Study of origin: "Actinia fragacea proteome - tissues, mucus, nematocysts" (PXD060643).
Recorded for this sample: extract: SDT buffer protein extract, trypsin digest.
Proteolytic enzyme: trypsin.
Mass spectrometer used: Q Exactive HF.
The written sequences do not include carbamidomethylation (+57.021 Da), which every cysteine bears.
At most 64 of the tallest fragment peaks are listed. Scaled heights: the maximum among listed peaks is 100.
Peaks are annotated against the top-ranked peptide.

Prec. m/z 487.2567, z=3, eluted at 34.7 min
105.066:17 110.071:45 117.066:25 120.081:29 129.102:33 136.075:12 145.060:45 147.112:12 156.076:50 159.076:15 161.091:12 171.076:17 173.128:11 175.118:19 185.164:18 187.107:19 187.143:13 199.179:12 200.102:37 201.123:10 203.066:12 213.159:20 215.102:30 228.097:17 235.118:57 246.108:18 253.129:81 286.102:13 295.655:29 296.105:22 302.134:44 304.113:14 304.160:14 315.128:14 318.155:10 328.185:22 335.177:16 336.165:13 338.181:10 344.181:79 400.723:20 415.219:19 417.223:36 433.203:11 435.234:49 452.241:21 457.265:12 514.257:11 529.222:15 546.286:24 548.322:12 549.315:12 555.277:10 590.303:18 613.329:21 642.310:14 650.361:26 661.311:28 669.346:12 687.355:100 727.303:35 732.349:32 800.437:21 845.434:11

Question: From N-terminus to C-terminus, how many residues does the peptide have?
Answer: Residues: 14.

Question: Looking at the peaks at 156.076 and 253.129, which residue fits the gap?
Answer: It works out to 97.053, which fits proline (P) (residue mass 97.053).

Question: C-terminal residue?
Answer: Histidine, written H.

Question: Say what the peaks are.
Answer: 156.076 is y1 +H, 253.129 is y2 +P, 590.303 is y5 +HTV, 295.655 is y5 2+, 687.355 is y6 +P, 344.181 is y6 2+, 800.437 is y7 +L, 400.723 is y7 2+, 457.265 is y8 2+ +I, 145.060 is b2 +SG, 246.108 is b3 +T, 235.118 is y2-H2O, 435.234 is y4-H2O, 669.346 is y6-H2O, 335.177 is y6-H2O 2+, 228.097 is b3-H2O, 315.128 is b4-H2O, 529.222 is b6-H2O, 642.310 is b7-H2O, 117.066 is a2, 159.076 is GT internal, 173.128 is TV-CO internal, 185.164 is VI-CO internal, 187.107 is DV-CO internal, 201.123 is TV internal, 203.066 is SD internal, 213.159 is VI internal, 215.102 is DV internal, 286.102 is TSD-H2O internal, 302.134 is SDV internal, 304.113 is TSD internal, 318.155 is PHT-H2O internal, 328.185 is DVI internal, 336.165 is PHT internal, 338.181 is HTV internal, 415.219 is SDVI internal, 110.071 is immonium H

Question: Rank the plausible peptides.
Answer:
1. SGTSDVILPHTVPH 0.99

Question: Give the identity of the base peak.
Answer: At m/z 687.355 the ion is y6, which denotes the last 6 residues (PHTVPH), charge 1+.

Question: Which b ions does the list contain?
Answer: b2 and b3.